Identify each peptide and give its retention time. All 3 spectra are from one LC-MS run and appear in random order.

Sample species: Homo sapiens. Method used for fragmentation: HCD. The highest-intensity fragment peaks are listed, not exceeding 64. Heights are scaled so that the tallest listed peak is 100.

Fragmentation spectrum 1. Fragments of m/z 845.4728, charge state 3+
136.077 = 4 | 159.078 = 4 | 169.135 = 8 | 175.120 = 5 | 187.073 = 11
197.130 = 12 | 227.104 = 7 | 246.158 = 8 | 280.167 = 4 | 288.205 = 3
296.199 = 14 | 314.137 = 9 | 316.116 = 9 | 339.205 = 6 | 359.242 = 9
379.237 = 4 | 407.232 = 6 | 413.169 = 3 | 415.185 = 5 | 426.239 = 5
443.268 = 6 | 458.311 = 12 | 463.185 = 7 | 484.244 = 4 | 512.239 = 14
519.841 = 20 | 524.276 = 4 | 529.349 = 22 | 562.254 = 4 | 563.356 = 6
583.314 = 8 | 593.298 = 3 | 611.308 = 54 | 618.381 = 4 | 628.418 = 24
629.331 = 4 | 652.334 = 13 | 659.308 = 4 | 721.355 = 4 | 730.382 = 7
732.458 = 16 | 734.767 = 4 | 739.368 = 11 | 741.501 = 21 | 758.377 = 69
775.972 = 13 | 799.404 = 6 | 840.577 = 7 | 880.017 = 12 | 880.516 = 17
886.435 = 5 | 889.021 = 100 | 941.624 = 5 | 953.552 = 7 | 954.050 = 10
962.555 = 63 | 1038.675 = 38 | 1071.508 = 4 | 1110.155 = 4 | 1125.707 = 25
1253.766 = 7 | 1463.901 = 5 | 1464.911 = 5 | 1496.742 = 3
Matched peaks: 175.120 [y1] | 246.158 [y2] | 359.242 [y3] | 458.311 [y4] | 529.349 [y5] | 628.418 [y6] | 741.501 [y7] | 840.577 [y8] | 941.624 [y9] | 1038.675 [y10] | 519.841 [y10(2+)] | 1125.707 [y11] | 563.356 [y11(2+)] | 1253.766 [y12] | 1463.901 [y14] | 732.458 [y14(2+)] | 775.972 [y15(2+)] | 889.021 [y17(2+)] | 962.555 [y18(2+)] | 1110.155 [y21(2+)] | 187.073 [b2] | 316.116 [b3] | 413.169 [b4] | 512.239 [b5] | 611.308 [b6] | 758.377 [b7] | 1071.508 [b10] | 1496.742 [b14] | 618.381 [y12-H2O(2+)] | 880.017 [y17-H2O(2+)] | 953.552 [y18-H2O(2+)] | 954.050 [y18-NH3(2+)] | 593.298 [b6-H2O] | 159.078 [a2] | 484.244 [a5] | 583.314 [a6] | 730.382 [a7] | 169.135 [PV-CO internal] | 197.130 [PV internal] | 227.104 [EP internal] | 296.199 [PVV internal] | 314.137 [PES internal] | 339.205 [PLQ internal] | 426.239 [SPLQ internal] | 443.268 [PVVF internal] | 524.276 [PESPL internal] | 652.334 [PESPLQ internal] | 880.516 [y17-H2O(2+) isotope] | 1464.911 [y14 isotope]
Interpretation: GEEPVVFPESPLQSPTVLVAVLAR
Probability: 99%
tR = 56.8 min

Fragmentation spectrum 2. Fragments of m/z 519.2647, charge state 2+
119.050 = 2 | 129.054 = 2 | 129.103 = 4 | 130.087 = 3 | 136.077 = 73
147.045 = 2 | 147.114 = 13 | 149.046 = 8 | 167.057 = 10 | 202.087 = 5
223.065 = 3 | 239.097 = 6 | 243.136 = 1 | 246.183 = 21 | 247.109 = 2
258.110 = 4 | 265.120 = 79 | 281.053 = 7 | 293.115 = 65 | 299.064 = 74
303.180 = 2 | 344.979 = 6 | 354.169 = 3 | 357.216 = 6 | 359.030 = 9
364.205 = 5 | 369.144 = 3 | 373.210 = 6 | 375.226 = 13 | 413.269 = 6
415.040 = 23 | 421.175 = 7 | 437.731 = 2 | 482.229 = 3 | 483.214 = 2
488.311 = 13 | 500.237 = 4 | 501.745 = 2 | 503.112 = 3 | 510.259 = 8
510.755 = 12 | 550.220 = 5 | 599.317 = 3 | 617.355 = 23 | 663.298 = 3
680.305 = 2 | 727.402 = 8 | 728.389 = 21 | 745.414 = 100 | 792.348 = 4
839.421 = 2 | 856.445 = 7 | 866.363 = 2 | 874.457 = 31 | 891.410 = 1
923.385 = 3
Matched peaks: 147.114 [y1] | 246.183 [y2] | 375.226 [y3] | 488.311 [y4] | 617.355 [y5] | 745.414 [y6] | 373.210 [y6(2+)] | 874.457 [y7] | 437.731 [y7(2+)] | 293.115 [b2] | 421.175 [b3] | 550.220 [b4] | 663.298 [b5] | 792.348 [b6] | 891.410 [b7] | 129.103 [y1-H2O] | 130.087 [y1-NH3] | 357.216 [y3-H2O] | 727.402 [y6-H2O] | 728.389 [y6-NH3] | 364.205 [y6-H2O(2+)] | 856.445 [y7-H2O] | 265.120 [a2] | 510.259 [parent-H2O(2+)] | 510.755 [parent-NH3(2+)] | 243.136 [EI internal] | 258.110 [EQ internal] | 500.237 [EQEI internal] | 136.077 [imm Y]
Interpretation: YEQEIEVK
Probability: 99%
tR = 28.4 min

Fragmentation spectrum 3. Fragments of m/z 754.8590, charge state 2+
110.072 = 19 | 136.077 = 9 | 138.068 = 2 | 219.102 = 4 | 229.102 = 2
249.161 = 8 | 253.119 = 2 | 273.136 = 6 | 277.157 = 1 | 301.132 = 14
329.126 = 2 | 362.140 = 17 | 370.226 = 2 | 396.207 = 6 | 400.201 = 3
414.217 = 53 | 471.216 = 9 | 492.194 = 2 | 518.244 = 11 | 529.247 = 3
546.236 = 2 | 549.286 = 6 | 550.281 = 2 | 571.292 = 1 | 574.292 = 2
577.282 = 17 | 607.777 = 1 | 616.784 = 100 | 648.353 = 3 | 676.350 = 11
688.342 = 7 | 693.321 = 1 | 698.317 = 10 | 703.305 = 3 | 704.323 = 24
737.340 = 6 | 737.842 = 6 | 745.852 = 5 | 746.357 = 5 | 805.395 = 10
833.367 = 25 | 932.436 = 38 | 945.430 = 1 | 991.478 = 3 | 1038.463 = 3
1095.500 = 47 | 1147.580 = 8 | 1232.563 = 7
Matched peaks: 362.140 [y3] | 518.244 [y4] | 704.323 [y5] | 833.367 [y6] | 932.436 [y7] | 1095.500 [y8] | 1232.563 [y9] | 616.784 [y9(2+)] | 698.317 [y10(2+)] | 277.157 [b2] | 414.217 [b3] | 577.282 [b4] | 676.350 [b5] | 805.395 [b6] | 991.478 [b7] | 1147.580 [b8] | 574.292 [b8(2+)] | 688.342 [b10(2+)] | 607.777 [y9-H2O(2+)] | 396.207 [b3-H2O] | 249.161 [a2] | 549.286 [a4] | 648.353 [a5] | 745.852 [parent-H2O(2+)] | 229.102 [PM internal] | 273.136 [YH-CO internal] | 301.132 [YH internal] | 400.201 [HYV internal] | 529.247 [HYVE internal] | 110.072 [imm H] | 136.077 [imm Y] | 746.357 [parent-H2O(2+) isotope]
Interpretation: LYHYVEWRPMD
Probability: 99%
tR = 42.1 min